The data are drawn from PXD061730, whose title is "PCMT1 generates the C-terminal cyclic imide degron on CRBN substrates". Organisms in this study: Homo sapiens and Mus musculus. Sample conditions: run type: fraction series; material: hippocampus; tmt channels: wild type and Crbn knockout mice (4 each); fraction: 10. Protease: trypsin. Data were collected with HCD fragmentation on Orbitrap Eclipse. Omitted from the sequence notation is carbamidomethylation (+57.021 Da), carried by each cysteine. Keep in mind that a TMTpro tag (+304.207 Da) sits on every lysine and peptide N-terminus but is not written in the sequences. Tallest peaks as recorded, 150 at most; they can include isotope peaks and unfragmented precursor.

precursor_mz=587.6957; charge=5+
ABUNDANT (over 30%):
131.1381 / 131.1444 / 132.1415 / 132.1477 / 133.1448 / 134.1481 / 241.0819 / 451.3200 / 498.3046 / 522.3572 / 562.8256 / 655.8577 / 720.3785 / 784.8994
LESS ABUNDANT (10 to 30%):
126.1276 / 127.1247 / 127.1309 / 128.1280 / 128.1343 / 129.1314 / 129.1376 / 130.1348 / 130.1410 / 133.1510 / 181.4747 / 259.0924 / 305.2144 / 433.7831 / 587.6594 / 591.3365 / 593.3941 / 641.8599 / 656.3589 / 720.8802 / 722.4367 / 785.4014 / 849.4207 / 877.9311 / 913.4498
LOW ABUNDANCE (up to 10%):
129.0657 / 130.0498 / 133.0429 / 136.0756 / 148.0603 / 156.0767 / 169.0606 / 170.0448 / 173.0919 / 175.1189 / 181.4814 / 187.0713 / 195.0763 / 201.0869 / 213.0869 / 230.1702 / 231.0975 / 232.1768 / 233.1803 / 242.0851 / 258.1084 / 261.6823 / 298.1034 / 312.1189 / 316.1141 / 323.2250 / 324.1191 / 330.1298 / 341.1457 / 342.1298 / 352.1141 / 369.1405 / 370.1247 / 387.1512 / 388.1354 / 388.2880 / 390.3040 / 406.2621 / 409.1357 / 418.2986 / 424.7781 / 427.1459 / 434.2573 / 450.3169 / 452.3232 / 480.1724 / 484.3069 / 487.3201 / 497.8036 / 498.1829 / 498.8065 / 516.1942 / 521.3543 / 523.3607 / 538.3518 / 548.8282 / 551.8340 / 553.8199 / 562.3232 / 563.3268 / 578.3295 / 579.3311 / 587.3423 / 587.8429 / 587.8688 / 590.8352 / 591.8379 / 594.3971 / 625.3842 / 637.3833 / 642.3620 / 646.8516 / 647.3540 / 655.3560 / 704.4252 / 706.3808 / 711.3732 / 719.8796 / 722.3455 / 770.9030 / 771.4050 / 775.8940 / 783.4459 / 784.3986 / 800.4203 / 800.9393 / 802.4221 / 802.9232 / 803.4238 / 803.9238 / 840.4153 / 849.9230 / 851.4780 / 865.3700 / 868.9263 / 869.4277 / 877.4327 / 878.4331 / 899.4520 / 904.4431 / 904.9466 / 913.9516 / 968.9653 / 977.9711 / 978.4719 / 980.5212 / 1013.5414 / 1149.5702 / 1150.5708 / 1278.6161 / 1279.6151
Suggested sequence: EKEEGEEEEGAEEEEAAK (99%)
Molecular formula: C104[13C]21H199N23[15N]6O50
Calculated mass: 2933.4447 Da
Mass error: -0.9 ppm
Matched intensity: 78%
Backbone bonds with an ion: 17 of 17
Species: Mus musculus
Order taken from the database: none
Peak labels:
451.3200 y1
522.3572 y2
261.6823 y2 2+
593.3941 y3
722.4367 y4
851.4780 y5
980.5212 y6
434.2573 b1
433.7831 b2 2+
498.3046 b3 2+
562.8256 b4 2+
591.3365 b5 2+
655.8577 b6 2+
720.3785 b7 2+
784.8994 b8 2+
849.4207 b9 2+
877.9311 b10 2+
913.4498 b11 2+
977.9711 b12 2+
704.4252 y4-H2O
424.7781 b2-H2O 2+
553.8199 b4-H2O 2+
646.8516 b6-H2O 2+
711.3732 b7-H2O 2+
775.8940 b8-H2O 2+
840.4153 b9-H2O 2+
868.9263 b10-H2O 2+
904.4431 b11-H2O 2+
968.9653 b12-H2O 2+
406.2621 a1
129.0657 int(GA)
169.0606 int(EG-H2O)
173.0919 int(AE-CO)
187.0713 int(EG)
201.0869 int(AE)
231.0975 int(EE-CO)
241.0819 int(EE-H2O)
258.1084 int(EGA)
259.0924 int(EE)
298.1034 int(EEG-H2O)
312.1189 int(AEE-H2O)
316.1141 int(EEG)
330.1298 int(AEE)
370.1247 int(EEE-H2O)
387.1512 int(EEGA)
388.1354 int(EEE)
305.2144 tag ion
126.1276 reporter ion
127.1247 reporter ion
127.1309 reporter ion
128.1280 reporter ion
128.1343 reporter ion
129.1314 reporter ion
129.1376 reporter ion
130.1348 reporter ion
130.1410 reporter ion
131.1381 reporter ion
131.1444 reporter ion
132.1415 reporter ion
132.1477 reporter ion
133.1448 reporter ion
133.1510 reporter ion
134.1481 reporter ion
242.0851 int(EE-H2O) 13C
452.3232 y1 13C
498.8065 b3 2+ 13C
523.3607 y2 13C
563.3268 b4 2+ 13C
591.8379 b5 2+ 13C
594.3971 y3 13C
647.3540 b6-H2O 2+ 13C
656.3589 b6 2+ 13C
720.8802 b7 2+ 13C
785.4014 b8 2+ 13C
849.9230 b9 2+ 13C
869.4277 b10-H2O 2+ 13C
878.4331 b10 2+ 13C
904.9466 b11-H2O 2+ 13C
913.9516 b11 2+ 13C
978.4719 b12 2+ 13C